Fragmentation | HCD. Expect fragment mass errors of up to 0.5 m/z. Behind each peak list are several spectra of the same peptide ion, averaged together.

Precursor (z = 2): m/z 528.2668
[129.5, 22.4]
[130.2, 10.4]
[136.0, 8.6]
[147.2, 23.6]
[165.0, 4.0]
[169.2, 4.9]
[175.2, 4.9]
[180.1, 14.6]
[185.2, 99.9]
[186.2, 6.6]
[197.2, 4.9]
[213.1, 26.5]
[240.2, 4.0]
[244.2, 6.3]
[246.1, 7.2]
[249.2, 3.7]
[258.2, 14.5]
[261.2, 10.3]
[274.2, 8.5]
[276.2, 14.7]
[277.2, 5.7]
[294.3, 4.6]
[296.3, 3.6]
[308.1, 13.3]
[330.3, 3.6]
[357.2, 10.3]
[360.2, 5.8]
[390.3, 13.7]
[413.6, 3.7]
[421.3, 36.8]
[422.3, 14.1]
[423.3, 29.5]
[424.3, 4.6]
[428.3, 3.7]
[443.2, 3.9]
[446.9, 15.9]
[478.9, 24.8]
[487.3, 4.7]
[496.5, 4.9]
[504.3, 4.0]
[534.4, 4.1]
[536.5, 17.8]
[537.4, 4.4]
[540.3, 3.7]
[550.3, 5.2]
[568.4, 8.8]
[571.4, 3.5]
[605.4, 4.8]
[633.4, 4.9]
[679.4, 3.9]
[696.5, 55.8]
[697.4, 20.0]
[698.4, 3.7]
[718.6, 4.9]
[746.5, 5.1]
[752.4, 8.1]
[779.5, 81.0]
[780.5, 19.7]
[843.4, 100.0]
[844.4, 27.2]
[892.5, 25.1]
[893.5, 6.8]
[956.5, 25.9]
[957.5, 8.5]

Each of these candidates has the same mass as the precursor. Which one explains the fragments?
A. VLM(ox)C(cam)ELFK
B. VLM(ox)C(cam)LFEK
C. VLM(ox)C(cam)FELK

The answer is B. b and y ions matched: 10 for A, 13 for B and 9 for C.

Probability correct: 0.99
Assignments:
- y1, 147.2
- a2, 185.2
- b2, 213.1
- y2-H2O, 258.2
- y2, 276.2
- b3, 360.2
- y3, 423.3
- y3 isotope, 424.3
- y7^2+, 478.9
- y4, 536.5
- y4 isotope, 537.4
- a5, 605.4
- b5, 633.4
- y5-NH3, 679.4
- y5, 696.5
- y5 isotope, 697.4
- a6, 752.4
- y6, 843.4
- y6 isotope, 844.4
- y7, 956.5
- y7 isotope, 957.5